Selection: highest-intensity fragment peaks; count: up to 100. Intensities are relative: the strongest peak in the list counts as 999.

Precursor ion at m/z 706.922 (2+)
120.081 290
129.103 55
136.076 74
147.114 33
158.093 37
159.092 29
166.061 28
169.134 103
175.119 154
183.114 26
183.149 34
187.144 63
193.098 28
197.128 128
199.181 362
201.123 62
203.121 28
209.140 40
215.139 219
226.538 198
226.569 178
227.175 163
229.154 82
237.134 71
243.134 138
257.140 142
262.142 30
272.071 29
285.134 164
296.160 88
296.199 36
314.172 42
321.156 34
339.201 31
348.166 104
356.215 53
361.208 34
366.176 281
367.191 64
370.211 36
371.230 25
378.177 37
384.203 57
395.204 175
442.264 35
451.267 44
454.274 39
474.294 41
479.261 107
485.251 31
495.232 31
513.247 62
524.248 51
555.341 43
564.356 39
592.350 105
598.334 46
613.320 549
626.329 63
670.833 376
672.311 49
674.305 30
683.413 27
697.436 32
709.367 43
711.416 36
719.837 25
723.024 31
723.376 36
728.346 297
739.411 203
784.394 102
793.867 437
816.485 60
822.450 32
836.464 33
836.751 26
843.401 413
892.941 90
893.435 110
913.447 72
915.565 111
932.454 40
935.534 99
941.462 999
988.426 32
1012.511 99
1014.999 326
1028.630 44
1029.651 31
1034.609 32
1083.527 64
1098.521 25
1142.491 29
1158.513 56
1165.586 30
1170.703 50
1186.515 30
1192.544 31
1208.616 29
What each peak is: y1 +K at 147.114 | y2 +D at 262.142 | y3 +V at 361.208 | y4 +I at 474.294 | y7 +TQI at 816.485 | y8 +V at 915.565 | y9 +I at 1028.630 | y11 +AA at 1170.703 | b2 +EI at 243.134 | b3 +A at 314.172 | y1-18 at 129.103 | y6-18 at 697.436 | b3-18 at 296.160 | b4-18 at 367.191 | b10-18 at 1034.609 | a2 at 215.139
Peptide: EIAAIVTQIIVDK (probable)
PTMs: none | Molecular formula: C64H113N15O20 | Bonds covered: 9 of 12 | Organism: Fervidobacterium pennivorans

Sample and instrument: Origin (species): Fervidobacterium pennivorans DSM 9078. Sample details: strain: DSM 9078; genome: CP003260. Enzyme: trypsin. Instrument = Orbitrap Exploris 480.